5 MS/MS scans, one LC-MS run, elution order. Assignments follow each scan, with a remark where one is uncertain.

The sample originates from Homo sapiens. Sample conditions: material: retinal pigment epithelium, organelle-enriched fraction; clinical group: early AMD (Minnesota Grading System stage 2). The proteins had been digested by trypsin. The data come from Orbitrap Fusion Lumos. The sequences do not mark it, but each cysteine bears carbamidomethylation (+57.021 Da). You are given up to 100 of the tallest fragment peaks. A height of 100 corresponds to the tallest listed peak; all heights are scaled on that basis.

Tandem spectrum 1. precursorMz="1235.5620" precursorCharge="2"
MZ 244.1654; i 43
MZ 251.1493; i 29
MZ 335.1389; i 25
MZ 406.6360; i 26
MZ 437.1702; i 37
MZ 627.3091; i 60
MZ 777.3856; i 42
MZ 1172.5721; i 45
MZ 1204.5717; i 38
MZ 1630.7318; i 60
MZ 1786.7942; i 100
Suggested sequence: HISPDQVPVEYGGTM[Oxidation]TDPDGNPK
Probability correct: 0.60
Marked peaks: y(6)+ (627.3091), y(2)+ (244.1654), b(7)+ (777.3856), b(2)+ (251.1493)

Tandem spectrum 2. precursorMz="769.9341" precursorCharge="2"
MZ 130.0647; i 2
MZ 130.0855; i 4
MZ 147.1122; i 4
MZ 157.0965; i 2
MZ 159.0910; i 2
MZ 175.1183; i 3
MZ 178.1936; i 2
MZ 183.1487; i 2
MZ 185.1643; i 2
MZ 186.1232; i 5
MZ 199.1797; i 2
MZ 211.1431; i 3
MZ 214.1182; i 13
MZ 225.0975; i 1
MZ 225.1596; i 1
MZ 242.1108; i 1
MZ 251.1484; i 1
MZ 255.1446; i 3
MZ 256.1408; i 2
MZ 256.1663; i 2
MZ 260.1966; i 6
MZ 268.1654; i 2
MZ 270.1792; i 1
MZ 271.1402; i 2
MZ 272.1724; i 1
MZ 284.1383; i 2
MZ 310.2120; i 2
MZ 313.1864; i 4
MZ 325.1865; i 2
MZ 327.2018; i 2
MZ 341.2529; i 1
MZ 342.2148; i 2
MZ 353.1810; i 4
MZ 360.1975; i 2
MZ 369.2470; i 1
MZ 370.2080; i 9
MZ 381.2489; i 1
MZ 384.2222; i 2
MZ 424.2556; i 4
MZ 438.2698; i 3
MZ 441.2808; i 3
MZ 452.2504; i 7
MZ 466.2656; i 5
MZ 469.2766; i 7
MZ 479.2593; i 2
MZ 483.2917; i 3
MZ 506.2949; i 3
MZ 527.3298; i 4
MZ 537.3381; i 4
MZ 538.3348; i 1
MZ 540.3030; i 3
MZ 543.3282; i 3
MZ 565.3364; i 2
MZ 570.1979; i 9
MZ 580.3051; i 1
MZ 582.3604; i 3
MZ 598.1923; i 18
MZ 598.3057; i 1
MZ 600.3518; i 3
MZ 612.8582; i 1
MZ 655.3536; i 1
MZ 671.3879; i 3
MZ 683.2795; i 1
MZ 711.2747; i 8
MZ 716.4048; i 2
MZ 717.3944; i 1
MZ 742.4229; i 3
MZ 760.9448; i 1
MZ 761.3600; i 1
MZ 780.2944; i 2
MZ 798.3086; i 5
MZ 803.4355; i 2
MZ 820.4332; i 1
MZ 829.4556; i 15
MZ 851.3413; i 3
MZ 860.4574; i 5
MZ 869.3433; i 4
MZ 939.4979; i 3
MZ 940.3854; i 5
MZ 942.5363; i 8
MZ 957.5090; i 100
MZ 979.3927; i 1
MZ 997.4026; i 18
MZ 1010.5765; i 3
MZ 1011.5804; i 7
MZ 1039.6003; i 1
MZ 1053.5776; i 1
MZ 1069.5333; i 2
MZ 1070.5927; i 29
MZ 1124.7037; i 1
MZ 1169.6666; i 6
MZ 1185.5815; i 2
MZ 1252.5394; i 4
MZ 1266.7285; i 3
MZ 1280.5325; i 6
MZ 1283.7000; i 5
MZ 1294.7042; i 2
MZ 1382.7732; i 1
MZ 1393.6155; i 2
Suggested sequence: GVVNVLPGSGSLVGQR
Probability correct: 0.99
Elemental formula: C66H115N21O21 | Precursor error: -2.6 ppm
Marked peaks: y(10)+ (957.5090), y(11)+ (1070.5927), VN internal (214.1182), b(4)+ (370.2080), b(5)+ (469.2766), b(5)-NH3+ (452.2504), y(12)+ (1169.6666), y(13)+ (1283.7000), VN-CO internal (186.1232), y(9)+ (860.4574), NVLP internal (424.2556), b(4)-NH3+ (353.1810), VVN internal (313.1864), a(5)+ (441.2808), b(6)+ (582.3604), y(10)-H2O+ (939.4979), LP internal (211.1431), y(1)+ (175.1183), y(7)+ (716.4048), NVL internal (327.2018), b(3)+ (256.1663), y(3)+ (360.1975), y(8)+ (803.4355), LP-CO internal (183.1487), b(6)-NH3+ (565.3364), y(10)++ (479.2593), LPG internal (268.1654), VLP internal (310.2120), a(4)+ (342.2148), b(2)+ (157.0965), LVG internal (270.1792), PGS internal (242.1108), y(14)+ (1382.7732)

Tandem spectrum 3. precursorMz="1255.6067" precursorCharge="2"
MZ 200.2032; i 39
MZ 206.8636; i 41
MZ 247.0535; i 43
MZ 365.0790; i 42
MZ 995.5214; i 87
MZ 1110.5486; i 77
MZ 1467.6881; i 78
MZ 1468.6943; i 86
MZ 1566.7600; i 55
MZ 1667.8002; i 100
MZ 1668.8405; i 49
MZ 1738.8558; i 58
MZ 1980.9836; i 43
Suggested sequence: GFGFVTYATVEEVDAAMNARPHK
Probability correct: 0.90
Elemental formula: C112H168N30O34S | Precursor error: -2.8 ppm
Marked peaks: y(15)+ (1667.8002), y(9)+ (995.5214), y(13)+ 13C (1468.6943), y(13)+ (1467.6881), y(10)+ (1110.5486), y(16)+ (1738.8558), y(14)+ (1566.7600)

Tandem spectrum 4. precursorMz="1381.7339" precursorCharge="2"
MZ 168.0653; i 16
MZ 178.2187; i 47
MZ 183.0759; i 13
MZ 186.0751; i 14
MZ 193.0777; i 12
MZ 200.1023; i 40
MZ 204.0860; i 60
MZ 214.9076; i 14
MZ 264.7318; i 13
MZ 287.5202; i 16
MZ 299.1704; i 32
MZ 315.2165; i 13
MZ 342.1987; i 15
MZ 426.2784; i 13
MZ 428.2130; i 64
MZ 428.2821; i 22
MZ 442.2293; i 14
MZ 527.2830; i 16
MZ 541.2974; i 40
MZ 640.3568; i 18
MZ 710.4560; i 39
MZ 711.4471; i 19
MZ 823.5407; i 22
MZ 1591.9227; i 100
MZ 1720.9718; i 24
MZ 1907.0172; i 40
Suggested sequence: AQVEIVTDGEEPAEMIQVLGPKPALK
Probability correct: 0.90
Elemental formula: C122H204N30O40S | Precursor error: -1.4 ppm
Marked peaks: y(15)+ (1591.9227), b(4)+ (428.2130), b(5)+ (541.2974), y(18)+ (1907.0172), b(2)+ (200.1023), y(7)+ (710.4560), b(3)+ (299.1704), y(16)+ (1720.9718), y(8)+ (823.5407), y(4)+ (428.2821), b(6)+ (640.3568), VEI internal (342.1987), b(2)-NH3+ (183.0759)

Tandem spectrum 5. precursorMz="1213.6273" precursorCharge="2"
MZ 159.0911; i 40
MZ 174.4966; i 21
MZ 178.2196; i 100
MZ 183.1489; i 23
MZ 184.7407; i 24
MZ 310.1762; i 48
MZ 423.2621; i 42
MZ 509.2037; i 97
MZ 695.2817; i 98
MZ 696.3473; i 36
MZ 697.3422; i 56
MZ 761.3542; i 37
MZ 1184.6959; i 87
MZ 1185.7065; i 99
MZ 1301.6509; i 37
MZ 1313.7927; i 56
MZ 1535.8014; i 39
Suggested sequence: [Gln->pyro-Glu]-QYAYWYQQKPGQAPVLVIYK
Probability correct: 0.90
Elemental formula: C119H168N26O29 | Precursor error: -2.9 ppm
Marked peaks: y(11)+ 13C (1185.7065), b(5)+ (695.2817), b(4)+ (509.2037), y(11)+ (1184.6959), y(2)+ (310.1762), y(3)+ (423.2621), W immonium (159.0911)